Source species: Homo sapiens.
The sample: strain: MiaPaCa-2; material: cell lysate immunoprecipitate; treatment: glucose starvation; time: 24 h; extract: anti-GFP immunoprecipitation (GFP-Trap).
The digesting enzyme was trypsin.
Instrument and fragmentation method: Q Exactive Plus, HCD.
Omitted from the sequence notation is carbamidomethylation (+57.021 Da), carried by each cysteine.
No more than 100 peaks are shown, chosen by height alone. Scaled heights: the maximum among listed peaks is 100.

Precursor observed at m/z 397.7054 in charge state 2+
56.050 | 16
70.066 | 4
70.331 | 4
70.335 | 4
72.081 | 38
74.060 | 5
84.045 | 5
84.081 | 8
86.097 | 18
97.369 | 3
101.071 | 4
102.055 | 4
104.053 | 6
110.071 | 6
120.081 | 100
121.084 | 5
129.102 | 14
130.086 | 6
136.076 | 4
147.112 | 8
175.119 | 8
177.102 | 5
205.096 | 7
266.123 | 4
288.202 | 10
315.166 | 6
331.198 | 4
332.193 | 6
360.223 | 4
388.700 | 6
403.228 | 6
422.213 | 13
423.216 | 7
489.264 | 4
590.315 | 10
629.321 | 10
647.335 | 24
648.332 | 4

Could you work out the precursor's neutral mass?
The neutral mass is 793.396 Da, from (m/z − 1.00728) × 2.

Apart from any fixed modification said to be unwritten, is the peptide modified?
None.

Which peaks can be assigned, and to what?
147.112 y1, 360.223 y3, 489.264 y4, 590.315 y5, 647.335 y6, 205.096 b2, 129.102 y1-H2O, 130.086 y1-NH3, 629.321 y6-H2O, 315.166 y6-H2O²⁺, 177.102 a2, 388.700 p-H2O²⁺, 72.081 immonium V, 74.060 immonium T, 84.045 immonium E-H2O, 84.081 immonium K-NH3, 102.055 immonium E, 120.081 immonium F, 121.084 immonium F+i, 648.332 y6+i

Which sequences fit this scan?
FGTENVK (prob. 98%)

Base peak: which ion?
The peak at m/z 120.081 is the ion immonium F, which here means the immonium ion of phenylalanine.